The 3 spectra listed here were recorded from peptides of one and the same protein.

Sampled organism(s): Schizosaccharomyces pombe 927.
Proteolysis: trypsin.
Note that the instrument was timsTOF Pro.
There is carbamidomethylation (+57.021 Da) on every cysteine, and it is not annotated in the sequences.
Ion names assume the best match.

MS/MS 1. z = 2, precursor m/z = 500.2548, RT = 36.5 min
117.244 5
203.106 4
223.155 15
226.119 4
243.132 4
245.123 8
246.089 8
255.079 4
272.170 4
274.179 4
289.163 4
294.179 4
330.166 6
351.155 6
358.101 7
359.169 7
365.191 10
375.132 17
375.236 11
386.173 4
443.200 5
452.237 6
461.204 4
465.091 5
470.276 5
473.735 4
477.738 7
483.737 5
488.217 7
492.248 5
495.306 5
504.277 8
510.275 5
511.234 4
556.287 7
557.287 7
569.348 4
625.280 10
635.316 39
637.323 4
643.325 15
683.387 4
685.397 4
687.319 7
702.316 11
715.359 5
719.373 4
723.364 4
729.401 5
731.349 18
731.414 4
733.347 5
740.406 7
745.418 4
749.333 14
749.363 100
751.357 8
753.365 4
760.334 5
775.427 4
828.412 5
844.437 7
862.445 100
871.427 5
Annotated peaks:
375.236  y3
504.277  y4
635.316  y5
749.363  y6
862.445  y7
365.191  b3
625.280  b5
245.123  y2-NH3
731.349  y6-H2O
844.437  y7-H2O
223.155  a2
243.132  internal EI
246.089  internal NM
330.166  internal EIS
375.132  internal NME
461.204  internal MEIS
488.217  internal INME
Proposed peptide: HINMEISR
Confidence in the match: 99%

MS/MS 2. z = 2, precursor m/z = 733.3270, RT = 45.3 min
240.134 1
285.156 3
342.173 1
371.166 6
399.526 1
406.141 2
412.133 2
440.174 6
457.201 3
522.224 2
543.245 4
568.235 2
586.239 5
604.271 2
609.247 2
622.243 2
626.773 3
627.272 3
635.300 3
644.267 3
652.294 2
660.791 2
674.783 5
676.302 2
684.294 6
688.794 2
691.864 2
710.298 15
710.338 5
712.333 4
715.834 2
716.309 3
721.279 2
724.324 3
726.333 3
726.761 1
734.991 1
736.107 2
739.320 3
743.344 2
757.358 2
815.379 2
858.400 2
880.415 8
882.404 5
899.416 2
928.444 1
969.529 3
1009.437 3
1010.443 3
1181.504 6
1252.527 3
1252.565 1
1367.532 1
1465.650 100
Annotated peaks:
522.224  y4
609.247  y5
710.298  y6
880.415  y8
1009.437  y9
1181.504  y11
1252.527  y12
626.773  y12²⁺
285.156  b3
342.173  b4
457.201  b5
586.239  b6
674.783  y13-H2O²⁺
440.174  b5-NH3
568.235  b6-H2O
739.320  b8-NH3
724.324  parent-H2O²⁺
627.272  y12²⁺ isotope
Proposed peptide: VNAGDEGITSEDMK
Confidence in the match: 99%

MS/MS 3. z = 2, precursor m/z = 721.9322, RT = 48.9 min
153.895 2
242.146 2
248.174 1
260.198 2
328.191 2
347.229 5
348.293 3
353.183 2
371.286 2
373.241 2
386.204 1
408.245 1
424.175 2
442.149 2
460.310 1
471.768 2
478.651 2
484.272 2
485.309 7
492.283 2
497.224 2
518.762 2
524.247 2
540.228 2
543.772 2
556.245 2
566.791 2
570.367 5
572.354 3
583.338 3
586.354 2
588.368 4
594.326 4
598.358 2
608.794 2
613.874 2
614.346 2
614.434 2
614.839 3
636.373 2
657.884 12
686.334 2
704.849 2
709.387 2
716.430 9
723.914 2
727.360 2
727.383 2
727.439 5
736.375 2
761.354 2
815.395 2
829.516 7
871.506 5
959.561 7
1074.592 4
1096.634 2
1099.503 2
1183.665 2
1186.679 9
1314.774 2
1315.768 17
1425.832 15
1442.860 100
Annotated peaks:
260.198  y2
347.229  y3
460.310  y4
588.368  y5
716.430  y6
829.516  y7
1186.679  y10
1314.774  y11
657.884  y11²⁺
485.309  b4
614.346  b5
727.439  b6
492.283  b8²⁺
1096.634  b9
1183.665  b10
570.367  y5-H2O
583.338  b10-H2O²⁺
586.354  a5
1442.860  parent
Proposed peptide: KKIDEIQQLSLK
Confidence in the match: 99%

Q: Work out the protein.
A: Iron-sulfur cluster biogenesis chaperone, mitochondrial (ssc1, P22774).

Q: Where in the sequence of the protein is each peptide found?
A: HINMEISR (338-345), VNAGDEGITSEDMK (622-635), KKIDEIQQLSLK (636-647).

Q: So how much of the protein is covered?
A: 34 of its 674 residues (5%).